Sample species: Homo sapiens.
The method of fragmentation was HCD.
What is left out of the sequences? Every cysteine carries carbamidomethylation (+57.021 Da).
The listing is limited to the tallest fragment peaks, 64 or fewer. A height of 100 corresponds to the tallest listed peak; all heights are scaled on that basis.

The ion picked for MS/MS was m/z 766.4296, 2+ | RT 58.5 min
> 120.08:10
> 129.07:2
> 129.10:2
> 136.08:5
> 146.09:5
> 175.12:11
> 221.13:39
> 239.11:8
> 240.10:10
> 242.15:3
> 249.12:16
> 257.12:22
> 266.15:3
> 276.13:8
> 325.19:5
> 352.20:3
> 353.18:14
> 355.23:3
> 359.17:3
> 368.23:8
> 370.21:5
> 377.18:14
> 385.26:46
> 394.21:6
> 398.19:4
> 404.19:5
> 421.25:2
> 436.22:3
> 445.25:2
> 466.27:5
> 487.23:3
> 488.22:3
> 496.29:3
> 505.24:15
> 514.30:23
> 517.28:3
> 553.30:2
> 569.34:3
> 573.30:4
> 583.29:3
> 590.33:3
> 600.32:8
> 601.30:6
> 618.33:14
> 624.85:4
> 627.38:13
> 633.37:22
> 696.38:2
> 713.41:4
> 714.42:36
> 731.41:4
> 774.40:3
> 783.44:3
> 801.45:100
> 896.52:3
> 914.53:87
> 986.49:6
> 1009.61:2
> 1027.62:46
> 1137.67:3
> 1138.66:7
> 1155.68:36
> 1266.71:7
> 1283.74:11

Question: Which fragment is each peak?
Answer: 175.12 [y1 +R], 385.26 [y3 +PL], 514.30 [y4 +E], 627.38 [y5 +I], 714.42 [y6 +S], 801.45 [y7 +S], 914.53 [y8 +L], 1027.62 [y9 +L], 1155.68 [y10 +Q], 1283.74 [y11 +Q], 249.12 [b2 +TF], 377.18 [b3 +Q], 505.24 [b4 +Q], 618.33 [b5 +L], 731.41 [b6 +L], 368.23 [y3-NH3], 496.29 [y4-H2O], 783.44 [y7-H2O], 896.52 [y8-H2O], 1009.61 [y9-H2O], 1137.67 [y10-H2O], 1138.66 [y10-NH3], 569.34 [y10-H2O++], 1266.71 [y11-NH3], 633.37 [y11-H2O++], 359.17 [b3-H2O], 487.23 [b4-H2O], 488.22 [b4-NH3], 600.32 [b5-H2O], 601.30 [b5-NH3], 713.41 [b6-H2O], 221.13 [a2], 590.33 [a5], 242.15 [int. QL], 257.12 [int. QQ], 276.13 [int. FQ], 355.23 [int. QLL], 370.21 [int. QQL], 404.19 [int. FQQ], 517.28 [int. FQQL], 120.08 [imm(F)]

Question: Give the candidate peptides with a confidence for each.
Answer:
1. TFQQLLSSIEPLR (near certain)

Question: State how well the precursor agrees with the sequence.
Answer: The theoretical m/z is 766.4276, which gives an error of +2.6 ppm.

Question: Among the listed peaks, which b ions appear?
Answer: b2, b3, b4, b5 and b6.

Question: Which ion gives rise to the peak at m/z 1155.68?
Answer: m/z 1155.68 is due to y10, that is, the last 10 residues (QLLSSIEPLR), charge 1+.